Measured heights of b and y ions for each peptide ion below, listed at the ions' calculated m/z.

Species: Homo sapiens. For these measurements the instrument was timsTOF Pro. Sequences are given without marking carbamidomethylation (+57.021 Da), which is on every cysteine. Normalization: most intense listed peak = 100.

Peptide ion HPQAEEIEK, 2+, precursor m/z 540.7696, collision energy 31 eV
MZ=647.325, relInt=68, ion=y5
MZ=692.300, relInt=63, ion=b6
MZ=805.384, relInt=41, ion=b7
MZ=846.420, relInt=100, ion=y7
MZ=934.427, relInt=74, ion=b8
MZ=943.473, relInt=48, ion=y8

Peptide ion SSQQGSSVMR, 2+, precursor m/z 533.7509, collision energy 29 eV
MZ=306.159, relInt=65, ion=y2
MZ=405.228, relInt=39, ion=y3
MZ=579.292, relInt=70, ion=y5
MZ=636.313, relInt=87, ion=y6
MZ=764.372, relInt=100, ion=y7

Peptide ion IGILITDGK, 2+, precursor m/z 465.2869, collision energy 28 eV
MZ=284.197, relInt=15, ion=b3
MZ=319.161, relInt=29, ion=y3
MZ=397.281, relInt=7, ion=b4
MZ=420.209, relInt=62, ion=y4
MZ=533.293, relInt=82, ion=y5
MZ=611.413, relInt=29, ion=b6
MZ=646.377, relInt=95, ion=y6
MZ=726.440, relInt=20, ion=b7
MZ=759.461, relInt=38, ion=y7
MZ=816.483, relInt=100, ion=y8

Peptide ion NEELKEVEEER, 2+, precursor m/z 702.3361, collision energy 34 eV
MZ=304.162, relInt=40, ion=y2
MZ=373.135, relInt=45, ion=b3
MZ=433.204, relInt=49, ion=y3
MZ=486.219, relInt=27, ion=b4
MZ=562.247, relInt=47, ion=y4
MZ=661.315, relInt=74, ion=y5
MZ=743.357, relInt=37, ion=b6
MZ=790.358, relInt=100, ion=y6
MZ=918.453, relInt=43, ion=y7
MZ=971.468, relInt=45, ion=b8
MZ=1031.537, relInt=29, ion=y8
MZ=1100.511, relInt=51, ion=b9
MZ=1160.579, relInt=30, ion=y9

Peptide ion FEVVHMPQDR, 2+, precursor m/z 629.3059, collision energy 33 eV
MZ=277.118, relInt=39, ion=b2
MZ=290.146, relInt=38, ion=y2
MZ=376.187, relInt=75, ion=b3
MZ=515.257, relInt=74, ion=y4
MZ=612.314, relInt=48, ion=b5
MZ=646.298, relInt=77, ion=y5
MZ=743.354, relInt=53, ion=b6
MZ=783.357, relInt=100, ion=y6
MZ=882.425, relInt=76, ion=y7
MZ=981.493, relInt=52, ion=y8
MZ=1083.493, relInt=55, ion=b9

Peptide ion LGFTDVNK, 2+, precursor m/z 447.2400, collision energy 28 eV
MZ=261.156, relInt=37, ion=y2
MZ=360.224, relInt=18, ion=y3
MZ=419.229, relInt=12, ion=b4
MZ=475.251, relInt=26, ion=y4
MZ=576.299, relInt=51, ion=y5
MZ=633.324, relInt=32, ion=b6
MZ=723.367, relInt=49, ion=y6
MZ=780.389, relInt=100, ion=y7

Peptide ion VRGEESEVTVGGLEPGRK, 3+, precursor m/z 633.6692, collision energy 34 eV
MZ=443.717, relInt=53, ion=b8 2+
MZ=457.288, relInt=51, ion=y4
MZ=507.291, relInt=43, ion=y10 2+
MZ=571.283, relInt=26, ion=b5
MZ=586.331, relInt=35, ion=y5
MZ=658.315, relInt=58, ion=b6
MZ=699.415, relInt=33, ion=y6
MZ=756.436, relInt=74, ion=y7
MZ=787.358, relInt=99, ion=b7
MZ=813.458, relInt=100, ion=y8
MZ=886.427, relInt=26, ion=b8
MZ=912.526, relInt=22, ion=y9
MZ=987.474, relInt=31, ion=b9
MZ=1013.574, relInt=39, ion=y10
MZ=1086.543, relInt=37, ion=b10
MZ=1143.564, relInt=36, ion=b11

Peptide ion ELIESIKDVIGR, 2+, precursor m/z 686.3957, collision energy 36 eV
MZ=232.140, relInt=83, ion=y2
MZ=243.134, relInt=72, ion=b2
MZ=444.293, relInt=83, ion=y4
MZ=485.261, relInt=78, ion=b4
MZ=559.320, relInt=81, ion=y5
MZ=687.415, relInt=86, ion=y6
MZ=800.499, relInt=50, ion=y7
MZ=887.531, relInt=60, ion=y8
MZ=1016.573, relInt=100, ion=y9
MZ=1129.658, relInt=37, ion=y10

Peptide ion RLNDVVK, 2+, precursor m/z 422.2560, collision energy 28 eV
MZ=246.181, relInt=29, ion=y2
MZ=384.235, relInt=5, ion=b3
MZ=499.262, relInt=88, ion=b4
MZ=574.320, relInt=29, ion=y5
MZ=598.331, relInt=100, ion=b5
MZ=697.399, relInt=29, ion=b6

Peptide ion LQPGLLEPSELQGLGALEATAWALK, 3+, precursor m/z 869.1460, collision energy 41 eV
MZ=517.313, relInt=100, ion=y4
MZ=588.350, relInt=45, ion=y5
MZ=622.392, relInt=66, ion=b6
MZ=689.398, relInt=77, ion=y6
MZ=751.435, relInt=92, ion=b7
MZ=760.435, relInt=43, ion=y7
MZ=889.478, relInt=45, ion=y8
MZ=1002.562, relInt=30, ion=y9
MZ=1073.599, relInt=36, ion=y10
MZ=1130.620, relInt=57, ion=y11
MZ=1177.646, relInt=24, ion=b11
MZ=1243.704, relInt=7, ion=y12
MZ=1300.726, relInt=41, ion=y13